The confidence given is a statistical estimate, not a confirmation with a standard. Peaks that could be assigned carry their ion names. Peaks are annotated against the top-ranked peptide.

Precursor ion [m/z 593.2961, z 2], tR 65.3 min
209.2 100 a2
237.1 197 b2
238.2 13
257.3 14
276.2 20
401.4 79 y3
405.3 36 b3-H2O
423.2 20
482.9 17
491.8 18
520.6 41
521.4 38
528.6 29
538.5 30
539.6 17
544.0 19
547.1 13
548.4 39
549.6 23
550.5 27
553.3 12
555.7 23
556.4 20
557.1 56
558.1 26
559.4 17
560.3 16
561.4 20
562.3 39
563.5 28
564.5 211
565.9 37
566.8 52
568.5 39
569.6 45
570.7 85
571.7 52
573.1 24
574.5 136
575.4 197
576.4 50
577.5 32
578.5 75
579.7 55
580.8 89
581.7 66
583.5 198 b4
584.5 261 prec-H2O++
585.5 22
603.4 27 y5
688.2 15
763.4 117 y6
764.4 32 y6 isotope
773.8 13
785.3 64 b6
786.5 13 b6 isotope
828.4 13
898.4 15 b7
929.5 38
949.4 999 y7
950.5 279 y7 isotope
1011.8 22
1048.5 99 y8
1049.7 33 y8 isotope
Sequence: HVWC[Carbamidomethyl]SDIIR, 99%
Chemical formula: C52H80N16O14S | Calculated mass: 1184.5761 Da | Intensity explained: 56% | Backbone bonds with an ion: 6 of 8 | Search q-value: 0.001 | From protein: E3 ubiquitin-protein ligase TOM1 (TOM1, Q03280) | Location: 359-367 | Stretches of unproven order: S5-D6, I8-R9

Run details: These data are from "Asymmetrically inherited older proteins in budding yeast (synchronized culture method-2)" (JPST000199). The material is from Saccharomyces cerevisiae. The study seeks yeast proteins whose older copies are preferentially retained by mother cells at division, which may contribute to replicative aging. Virgin G1 cells were grown through one synchronized cycle while newly synthesized proteins were labelled with stable-isotope amino acids; mother and daughter cells were then separated and their proteomes analysed in three datasets, each fractionated. Recorded for this sample: run type: fraction series; material: mother cells; time: one synchronized cell cycle from virgin G1 cells; fraction: 13. The protease here was trypsin. MS used: LTQ Orbitrap. Fragment masses are of low resolution, good to about 0.5 m/z.